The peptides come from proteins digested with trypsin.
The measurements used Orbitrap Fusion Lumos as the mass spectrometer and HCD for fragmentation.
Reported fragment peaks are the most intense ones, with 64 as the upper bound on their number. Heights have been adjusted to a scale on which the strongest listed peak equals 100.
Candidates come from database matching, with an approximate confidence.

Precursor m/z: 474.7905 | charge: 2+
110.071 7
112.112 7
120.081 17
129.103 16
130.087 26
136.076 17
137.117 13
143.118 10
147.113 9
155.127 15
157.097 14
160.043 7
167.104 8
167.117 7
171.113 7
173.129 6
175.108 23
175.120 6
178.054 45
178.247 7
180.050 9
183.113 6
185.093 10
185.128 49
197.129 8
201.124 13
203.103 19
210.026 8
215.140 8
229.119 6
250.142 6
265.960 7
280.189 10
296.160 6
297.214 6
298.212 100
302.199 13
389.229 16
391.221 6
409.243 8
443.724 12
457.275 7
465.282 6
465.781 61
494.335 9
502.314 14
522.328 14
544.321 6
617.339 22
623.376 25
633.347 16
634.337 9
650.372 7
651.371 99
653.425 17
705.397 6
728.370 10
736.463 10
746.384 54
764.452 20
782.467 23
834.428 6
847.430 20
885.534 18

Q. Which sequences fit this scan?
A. R[+10.0083]ELIELR[+10.0083]
Estimated confidence: confident
Could also be: none in contention

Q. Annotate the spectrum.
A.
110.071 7 ?
112.112 7 ?
120.081 17 ?
129.103 16 ?
130.087 26 ?
136.076 17 ?
137.117 13 ?
143.118 10 ?
147.113 9 ?
155.127 15 ?
157.097 14 ?
160.043 7 ?
167.104 8 ?
167.117 7 y(1)-H2O
171.113 7 ?
173.129 6 ?
175.108 23 ?
175.120 6 ?
178.054 45 ?
178.247 7 ?
180.050 9 ?
183.113 6 ?
185.093 10 ?
185.128 49 y(1)
197.129 8 ?
201.124 13 ?
203.103 19 ?
210.026 8 ?
215.140 8 ?
229.119 6 ?
250.142 6 ?
265.960 7 ?
280.189 10 ?
296.160 6 b(2)
297.214 6 ?
298.212 100 y(2)
302.199 13 ?
389.229 16 ?
391.221 6 ?
409.243 8 b(3)
443.724 12 ?
457.275 7 ?
465.282 6 ?
465.781 61 ?
494.335 9 a(4)
502.314 14 ?
522.328 14 b(4)
544.321 6 ?
617.339 22 ?
623.376 25 a(5)
633.347 16 ?
634.337 9 ?
650.372 7 ?
651.371 99 b(5)
653.425 17 y(5)
705.397 6 ?
728.370 10 ?
736.463 10 a(6)
746.384 54 ?
764.452 20 b(6)
782.467 23 y(6)
834.428 6 ?
847.430 20 ?
885.534 18 ?

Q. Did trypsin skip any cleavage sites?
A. None were missed.